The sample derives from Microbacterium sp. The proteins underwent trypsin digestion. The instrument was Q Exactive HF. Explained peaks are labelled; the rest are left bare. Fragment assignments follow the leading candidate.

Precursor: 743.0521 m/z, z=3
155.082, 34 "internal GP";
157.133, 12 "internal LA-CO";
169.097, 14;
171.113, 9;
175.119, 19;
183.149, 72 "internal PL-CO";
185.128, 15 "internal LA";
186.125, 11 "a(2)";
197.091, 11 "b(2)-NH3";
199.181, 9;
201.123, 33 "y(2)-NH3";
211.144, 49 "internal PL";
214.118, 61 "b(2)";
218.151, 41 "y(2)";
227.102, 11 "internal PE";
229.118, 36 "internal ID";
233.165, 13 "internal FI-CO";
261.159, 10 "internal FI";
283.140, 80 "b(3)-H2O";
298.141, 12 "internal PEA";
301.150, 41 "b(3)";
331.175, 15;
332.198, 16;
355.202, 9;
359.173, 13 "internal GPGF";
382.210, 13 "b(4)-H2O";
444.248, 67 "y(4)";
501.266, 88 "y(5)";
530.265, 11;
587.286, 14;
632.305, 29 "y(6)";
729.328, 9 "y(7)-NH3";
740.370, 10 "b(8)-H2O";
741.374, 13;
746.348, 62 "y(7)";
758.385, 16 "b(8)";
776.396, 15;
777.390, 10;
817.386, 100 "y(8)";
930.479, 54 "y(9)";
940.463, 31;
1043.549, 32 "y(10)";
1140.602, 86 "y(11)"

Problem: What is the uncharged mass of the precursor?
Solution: 2226.134 Da, found by subtracting 1.00728 from the m/z and multiplying the difference by 3.

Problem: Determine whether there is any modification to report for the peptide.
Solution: Nope.

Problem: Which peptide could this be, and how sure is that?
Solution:
* VNSVGPGFIDTPLLANMGPEAK, high, 99%

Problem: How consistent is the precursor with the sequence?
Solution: We calculate m/z 743.0524, so the error is -0.4 ppm.

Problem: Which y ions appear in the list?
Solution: y2, y4, y5, y6, y7, y8, y9, y10 and y11.

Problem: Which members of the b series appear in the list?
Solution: b2, b3 and b8.